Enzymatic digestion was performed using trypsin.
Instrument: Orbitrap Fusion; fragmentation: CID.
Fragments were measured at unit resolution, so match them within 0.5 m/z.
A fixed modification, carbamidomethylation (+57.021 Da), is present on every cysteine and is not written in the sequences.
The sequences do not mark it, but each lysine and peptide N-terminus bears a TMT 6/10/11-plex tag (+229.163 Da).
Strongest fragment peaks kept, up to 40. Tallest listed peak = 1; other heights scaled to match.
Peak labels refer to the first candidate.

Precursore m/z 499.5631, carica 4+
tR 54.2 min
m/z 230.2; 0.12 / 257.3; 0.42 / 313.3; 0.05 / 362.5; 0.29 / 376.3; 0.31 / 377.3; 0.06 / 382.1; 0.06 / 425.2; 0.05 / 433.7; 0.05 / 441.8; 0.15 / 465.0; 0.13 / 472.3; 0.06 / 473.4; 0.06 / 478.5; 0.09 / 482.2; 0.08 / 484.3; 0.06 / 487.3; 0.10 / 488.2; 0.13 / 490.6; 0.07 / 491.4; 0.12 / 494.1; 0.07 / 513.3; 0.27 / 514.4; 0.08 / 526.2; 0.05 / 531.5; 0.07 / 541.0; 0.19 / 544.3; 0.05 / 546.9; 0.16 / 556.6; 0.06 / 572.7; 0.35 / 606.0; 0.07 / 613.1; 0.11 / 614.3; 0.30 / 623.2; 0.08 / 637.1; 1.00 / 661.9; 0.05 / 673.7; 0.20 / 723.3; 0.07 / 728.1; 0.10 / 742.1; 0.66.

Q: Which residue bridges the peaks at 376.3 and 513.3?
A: A difference of 137.0 is observed; it matches histidine (H), residue mass 137.1.

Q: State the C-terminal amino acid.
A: K = lysine.

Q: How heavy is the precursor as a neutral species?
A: Neutral mass: 1994.223 Da; formula: (m/z − 1.00728) × 4.

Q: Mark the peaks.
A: {"y1 +K": 376.3, "y2 +H": 513.3, "y2 2+": 257.3, "y4 +PL": 723.3, "y4 2+": 362.5, "y7 2+ +LKE": 661.9, "y7 3+": 441.8, "b3 +VSQ": 544.3, "b6 2+ +ELK": 572.7, "b7 2+ +E": 637.1, "b9 2+ +PL": 742.1, "b10 3+ +H": 541.0, "y1 iso1": 377.3, "y2 iso1": 514.4}

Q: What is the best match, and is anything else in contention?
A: VSQELKEPLHK (prob. 0.99)

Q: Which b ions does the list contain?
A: b3, b6, b7, b9 and b10.

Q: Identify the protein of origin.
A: Bcl-2-like protein 13 (BCL2L13, Q9BXK5), residues 111 to 121.

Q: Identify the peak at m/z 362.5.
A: The signal at m/z 362.5 is annotated y4 2+: the last 4 residues (PLHK), charge 2+.